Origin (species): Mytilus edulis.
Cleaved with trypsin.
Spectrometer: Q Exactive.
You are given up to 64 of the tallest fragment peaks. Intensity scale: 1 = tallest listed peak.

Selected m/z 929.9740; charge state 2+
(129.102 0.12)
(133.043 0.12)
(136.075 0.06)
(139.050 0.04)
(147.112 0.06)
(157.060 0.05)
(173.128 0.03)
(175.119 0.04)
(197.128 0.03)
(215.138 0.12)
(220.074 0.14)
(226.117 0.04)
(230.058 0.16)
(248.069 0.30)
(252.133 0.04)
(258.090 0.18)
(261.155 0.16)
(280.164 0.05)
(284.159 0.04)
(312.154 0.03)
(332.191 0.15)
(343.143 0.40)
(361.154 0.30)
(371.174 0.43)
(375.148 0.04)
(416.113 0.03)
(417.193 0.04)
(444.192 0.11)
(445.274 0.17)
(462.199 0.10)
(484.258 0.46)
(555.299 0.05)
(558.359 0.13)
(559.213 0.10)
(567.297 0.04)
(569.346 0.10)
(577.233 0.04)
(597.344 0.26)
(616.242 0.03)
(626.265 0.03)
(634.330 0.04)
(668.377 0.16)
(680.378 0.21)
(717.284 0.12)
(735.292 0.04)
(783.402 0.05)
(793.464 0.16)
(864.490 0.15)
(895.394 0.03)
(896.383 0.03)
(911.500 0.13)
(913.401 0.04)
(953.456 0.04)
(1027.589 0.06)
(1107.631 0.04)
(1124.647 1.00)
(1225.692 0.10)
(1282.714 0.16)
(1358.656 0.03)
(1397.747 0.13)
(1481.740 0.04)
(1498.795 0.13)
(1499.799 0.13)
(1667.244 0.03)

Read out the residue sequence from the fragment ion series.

The precursor is at m/z 929.9740, its charge is 2+, and its neutral mass is 1857.933 Da.

Series: y; read from: C-terminus; start: water plus a proton (19.018):
y1 147.112: +128.094 = K
y2 261.155: +114.043 = N
y3 332.191: +71.036 = A
y4 445.274: +113.083 = L/I
y5 558.359: +113.085 = L/I
y 1027.589: +469.230 = a gap, left open
y 1124.647: +97.058 = P
y 1225.692: +101.045 = T
y 1282.714: +57.022 = G
y 1397.747: +115.033 = D
y 1498.795: +101.048 = T
MH+ - last y ion: 360.15 = a gap, left open

b series, N-terminal end first, starting from the mass of a proton (1.007):
b2 248.069: +247.062 = a gap, perhaps C(+57.02) + S
b3 361.154: +113.085 = L/I
b4 462.199: +101.045 = T
b5 577.233: +115.034 = D
b7 735.292: +158.059 = a gap, perhaps A + S, or G + T

The steps fix [gap 247.062]LTDGTP[gap 469.230]LLANK, where a mass stands for residues that they leave open. Each L may be isoleucine.

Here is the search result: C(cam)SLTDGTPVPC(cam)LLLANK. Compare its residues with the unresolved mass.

- C(cam)S: calculated 247.063, observed 247.062
- VPC(cam)L: calculated 469.236, observed 469.230
Peptide mass: 1857.933 Da (calculated).

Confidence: very high, 99%
Peak identities: y10 1124.647, internal PC(cam)LL 484.258, internal PC(cam)L 371.174, b3-H2O 343.143, b3 361.154, b2 248.069, internal PC(cam)LLL 597.344, internal PVPC(cam)LL 680.378, internal PC(cam) 258.090, y4 445.274, y2 261.155, y12 1282.714, b2-H2O 230.058, internal PC(cam)LLLA 668.377, y3 332.191, a2 220.074, y5 558.359, y14 isotope 1499.799, y14 1498.795, y8-NH3 911.500, y13 1397.747, b7-H2O 717.284, y1-H2O 129.102, a1 133.043, internal LT 215.138, b4-H2O 444.192, b4 462.199, y11 1225.692, b5-H2O 559.213, y9 1027.589, y1 147.112, b9-H2O 913.401, internal PVPC(cam)L 567.297, internal SLTD 417.193, internal TDGT 375.148, y10-NH3 1107.631, b7 735.292, y14-NH3 1481.740, b5 577.233, internal PV 197.128, b6-H2O 616.242